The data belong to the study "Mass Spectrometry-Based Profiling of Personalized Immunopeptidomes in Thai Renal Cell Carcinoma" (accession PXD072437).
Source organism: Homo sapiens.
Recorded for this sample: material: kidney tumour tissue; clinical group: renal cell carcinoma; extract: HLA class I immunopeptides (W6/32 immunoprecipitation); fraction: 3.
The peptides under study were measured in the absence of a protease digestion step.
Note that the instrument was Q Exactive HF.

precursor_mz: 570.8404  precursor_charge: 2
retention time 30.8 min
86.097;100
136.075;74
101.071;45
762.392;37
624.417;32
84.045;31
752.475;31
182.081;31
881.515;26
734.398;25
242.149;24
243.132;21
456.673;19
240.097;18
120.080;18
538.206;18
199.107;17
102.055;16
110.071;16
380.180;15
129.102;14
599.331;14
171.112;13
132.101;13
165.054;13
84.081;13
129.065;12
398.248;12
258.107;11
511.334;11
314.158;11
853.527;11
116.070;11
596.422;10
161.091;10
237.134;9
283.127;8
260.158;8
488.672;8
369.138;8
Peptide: LQRLIQEQL 0.50; alternatively LQRLLQEQL 0.50
Marked peaks, taking the likeliest candidate:
84.045 immonium E-H2O
86.097 immonium L/I
101.071 immonium Q
102.055 immonium E
132.101 y1
242.149 b2
243.132 y2-NH3
260.158 y2
398.248 b3
511.334 b4
596.422 a5
624.417 b5
752.475 b6
853.527 a7
881.515 b7